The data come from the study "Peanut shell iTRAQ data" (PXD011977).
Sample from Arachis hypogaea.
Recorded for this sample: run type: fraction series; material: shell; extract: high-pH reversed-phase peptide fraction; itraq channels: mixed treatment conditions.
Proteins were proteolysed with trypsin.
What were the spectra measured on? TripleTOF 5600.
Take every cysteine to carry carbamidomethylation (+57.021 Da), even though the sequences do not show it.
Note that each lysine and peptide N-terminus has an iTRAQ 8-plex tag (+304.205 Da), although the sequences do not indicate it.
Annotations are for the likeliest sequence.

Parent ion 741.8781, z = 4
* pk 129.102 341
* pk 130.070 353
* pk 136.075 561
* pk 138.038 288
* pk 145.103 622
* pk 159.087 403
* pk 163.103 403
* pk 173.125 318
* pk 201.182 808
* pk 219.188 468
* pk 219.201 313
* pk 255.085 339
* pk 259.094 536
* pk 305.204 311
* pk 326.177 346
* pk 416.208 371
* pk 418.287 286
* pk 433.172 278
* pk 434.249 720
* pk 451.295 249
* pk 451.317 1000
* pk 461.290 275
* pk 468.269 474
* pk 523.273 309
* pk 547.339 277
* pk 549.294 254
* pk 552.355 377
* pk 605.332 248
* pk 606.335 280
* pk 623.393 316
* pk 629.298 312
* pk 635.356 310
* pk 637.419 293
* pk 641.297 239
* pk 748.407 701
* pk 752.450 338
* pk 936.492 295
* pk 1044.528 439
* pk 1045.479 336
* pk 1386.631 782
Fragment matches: 136.08 imm(Y), 159.09 imm(W), 416.21 b4²⁺, 451.32 y1, 468.27 b1, 523.27 b6²⁺, 605.33 b2, 629.30 b8²⁺, 1386.63 b9
Interpretation: YHPEVDPDEVNALAQLMTWK, fairly confident
Modifications: only the fixed ones | Chemical formula: C120[13C]14H206N32[15N]2O39S | Monoisotopic mass: 2963.5313 Da | Explained intensity: 28% | Backbone bonds with an ion: 7 of 19 | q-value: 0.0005 | Measured neutral mass: 2963.483 Da